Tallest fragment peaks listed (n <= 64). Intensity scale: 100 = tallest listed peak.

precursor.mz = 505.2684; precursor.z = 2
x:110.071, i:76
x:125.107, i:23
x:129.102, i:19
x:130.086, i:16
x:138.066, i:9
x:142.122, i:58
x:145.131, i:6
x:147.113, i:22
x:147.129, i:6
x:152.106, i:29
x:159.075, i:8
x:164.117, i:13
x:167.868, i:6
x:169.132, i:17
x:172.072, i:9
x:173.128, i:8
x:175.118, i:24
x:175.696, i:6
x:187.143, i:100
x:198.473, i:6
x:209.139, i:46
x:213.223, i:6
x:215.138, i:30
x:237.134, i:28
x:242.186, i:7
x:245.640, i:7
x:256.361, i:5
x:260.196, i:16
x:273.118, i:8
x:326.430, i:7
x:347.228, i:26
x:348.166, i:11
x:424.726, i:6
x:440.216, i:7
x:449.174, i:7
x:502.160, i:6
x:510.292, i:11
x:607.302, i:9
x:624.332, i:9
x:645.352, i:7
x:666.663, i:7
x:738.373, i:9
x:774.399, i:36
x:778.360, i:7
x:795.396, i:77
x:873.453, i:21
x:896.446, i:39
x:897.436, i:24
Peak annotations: {"129.102": "y1-H2O", "130.086": "y1-NH3", "147.113": "y1", "159.075": "internal-TG", "172.072": "internal-GN", "187.143": "a2", "215.138": "b2", "242.186": "y2-H2O", "260.196": "y2", "273.118": "internal-TGN", "347.228": "y3", "440.216": "y8-NH3²⁺", "449.174": "internal-GNNY", "510.292": "y4", "607.302": "y5-NH3", "624.332": "y5", "738.373": "y6", "795.396": "y7", "896.446": "y8"}
Hits:
1. LTGNNYSLK | 99%
Molecular formula: C44H72N12O15
Precursor mass error: -1.7 ppm
Explained intensity: 46%
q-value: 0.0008
Protein: Peptidase M24 domain-containing protein (DASC09_042280, A0AAV5QPR5)
Location: 252-260

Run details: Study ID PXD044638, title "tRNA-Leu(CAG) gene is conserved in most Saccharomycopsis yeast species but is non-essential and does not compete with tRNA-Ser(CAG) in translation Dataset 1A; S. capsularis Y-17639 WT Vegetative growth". Species: Saccharomycopsis capsularis. The sample: strain: NRRL Y-17639; genotype: wild type; material: cells; medium: YPD agar; time: vegetative growth, 3 days. Protease used: trypsin. MS instrument: Q Exactive | fragmentation: HCD.